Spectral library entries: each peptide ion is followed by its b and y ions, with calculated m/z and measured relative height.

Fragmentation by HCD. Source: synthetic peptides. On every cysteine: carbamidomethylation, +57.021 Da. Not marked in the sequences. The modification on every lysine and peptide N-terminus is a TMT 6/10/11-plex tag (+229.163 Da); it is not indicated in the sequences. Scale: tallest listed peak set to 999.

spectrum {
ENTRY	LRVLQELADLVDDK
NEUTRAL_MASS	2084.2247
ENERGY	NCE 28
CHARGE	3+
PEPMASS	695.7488
# m/z | Abundance | annotation
634.382 | 999 | b9^2
690.924 | 833 | b10^2
606.330 | 500 | y3
376.276 | 333 | y1
491.303 | 333 | y2
705.398 | 333 | y4
740.458 | 333 | b11^2
797.972 | 333 | b12^2
541.350 | 166 | b7^2
576.869 | 166 | b8^2
818.482 | 166 | y5
}

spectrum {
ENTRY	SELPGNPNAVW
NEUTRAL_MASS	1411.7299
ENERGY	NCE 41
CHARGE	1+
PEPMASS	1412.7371
# m/z | Abundance | annotation
446.245 | 999 | b2
559.329 | 310 | b3
317.202 | 260 | b1
713.403 | 80 | b5
827.446 | 80 | b6
656.382 | 50 | b4
205.097 | 20 | y1
1038.542 | 20 | b8
}

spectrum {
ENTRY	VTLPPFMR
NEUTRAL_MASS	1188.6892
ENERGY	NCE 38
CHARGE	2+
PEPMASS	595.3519
# m/z | Abundance | annotation
543.370 | 999 | b3
175.119 | 569 | y1
430.286 | 420 | b2
647.333 | 410 | y5
329.239 | 380 | b1
861.465 | 340 | y7
884.544 | 120 | b6
760.417 | 100 | y6
306.159 | 50 | y2
640.423 | 50 | b4
1015.585 | 50 | b7
550.281 | 40 | y4
324.170 | 10 | y5^2
}

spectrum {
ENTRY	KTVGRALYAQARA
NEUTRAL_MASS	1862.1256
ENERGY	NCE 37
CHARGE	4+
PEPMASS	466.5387
# m/z | Abundance | annotation
516.289 | 999 | y5
445.252 | 657 | y4
679.352 | 599 | y6
540.000 | 485 | b11^3
334.227 | 371 | b5^3
473.634 | 342 | b9^3
449.955 | 271 | b8^3
394.276 | 257 | b3^2
422.786 | 243 | b4^2
792.436 | 228 | y7
638.860 | 214 | y12^2
863.473 | 185 | y8
344.742 | 171 | b2^2
294.218 | 157 | b1^2
317.193 | 157 | y3
395.601 | 114 | b7^3
709.948 | 100 | b9^2
538.802 | 86 | y10^2
588.336 | 86 | y11^2
674.429 | 86 | b8^2
246.156 | 71 | y2
773.977 | 71 | b10^2
357.906 | 57 | b6^3
340.180 | 29 | y6^2
500.837 | 29 | b5^2
510.291 | 29 | y9^2
592.898 | 29 | b7^2
258.648 | 14 | y5^2
}

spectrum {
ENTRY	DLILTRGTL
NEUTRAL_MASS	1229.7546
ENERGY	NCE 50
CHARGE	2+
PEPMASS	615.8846
# m/z | Abundance | annotation
345.197 | 999 | b1
458.281 | 809 | b2
571.365 | 490 | b3
684.449 | 120 | b4
132.102 | 110 | y1
773.488 | 90 | y7
886.572 | 80 | y8
233.150 | 70 | y2
547.320 | 70 | y5
660.404 | 50 | y6
387.248 | 40 | y7^2
446.272 | 40 | y4
471.303 | 20 | b6^2
785.497 | 20 | b5
}

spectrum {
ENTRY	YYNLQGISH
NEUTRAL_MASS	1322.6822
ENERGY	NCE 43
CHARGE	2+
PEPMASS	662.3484
# m/z | Abundance | annotation
670.340 | 999 | b3
156.077 | 779 | y1
393.234 | 370 | b1
556.297 | 350 | b2
783.424 | 290 | b4
243.109 | 270 | y2
911.482 | 230 | b5
968.504 | 200 | b6
356.193 | 20 | y3
413.214 | 20 | y4
1081.588 | 10 | b7
}